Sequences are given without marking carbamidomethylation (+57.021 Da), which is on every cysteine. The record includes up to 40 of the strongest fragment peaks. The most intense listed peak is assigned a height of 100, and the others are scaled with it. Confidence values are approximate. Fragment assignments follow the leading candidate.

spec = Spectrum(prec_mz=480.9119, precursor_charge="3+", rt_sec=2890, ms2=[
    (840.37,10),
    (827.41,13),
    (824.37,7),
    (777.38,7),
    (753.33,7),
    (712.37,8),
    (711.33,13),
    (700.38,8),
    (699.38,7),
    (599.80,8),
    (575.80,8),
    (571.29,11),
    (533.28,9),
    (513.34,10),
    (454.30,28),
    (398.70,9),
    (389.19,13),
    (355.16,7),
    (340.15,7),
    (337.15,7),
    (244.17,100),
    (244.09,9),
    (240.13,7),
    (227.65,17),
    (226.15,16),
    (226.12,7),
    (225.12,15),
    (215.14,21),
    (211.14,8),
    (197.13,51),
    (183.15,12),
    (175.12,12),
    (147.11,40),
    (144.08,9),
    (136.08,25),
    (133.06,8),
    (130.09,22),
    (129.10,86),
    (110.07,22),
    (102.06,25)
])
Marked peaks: {"y1": 147.11, "y2": 244.17, "y4": 454.30, "y4 2+": 227.65, "y7": 827.41, "y10 2+": 599.80, "y1-H2O": 129.10, "y1-NH3": 130.09, "y2-H2O": 226.15, "y9-H2O 2+": 533.28, "b2-H2O": 225.12, "b3-H2O": 340.15, "b6-H2O": 711.33, "b7-H2O": 840.37, "a1": 102.06, "a2": 215.14, "internal PL-CO": 183.15, "internal PL": 211.14, "internal DQ": 244.09}
Rank 1: ELDQKDEEPLPK, 0.90
Modifications: none
Chemical formula: C62H101N15O24
Calculated monoisotopic mass: 1439.7144 Da
Share of listed intensity explained: 65%
Bond coverage: 5 of 11
Protein match: Monocarboxylate transporter 12 (Slc16a12, Q8BGC3)
Residues: 467-478
Protein's organism: Mus musculus
Neutral mass: 1439.714 Da
Stretches of unproven order: E1-L2, D3-K5, D6-E8, P9-L10

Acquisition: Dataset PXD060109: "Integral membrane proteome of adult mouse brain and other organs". Sample organism: Mus musculus. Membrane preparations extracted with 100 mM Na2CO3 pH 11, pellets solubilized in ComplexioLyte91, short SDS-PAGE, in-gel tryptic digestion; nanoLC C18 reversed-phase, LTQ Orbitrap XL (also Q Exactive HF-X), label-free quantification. Conditions of this sample: genotype: wild type; material: kidney; extract: integral membrane fraction (carbonate-extracted); time: adult. Protein digestion was performed with trypsin.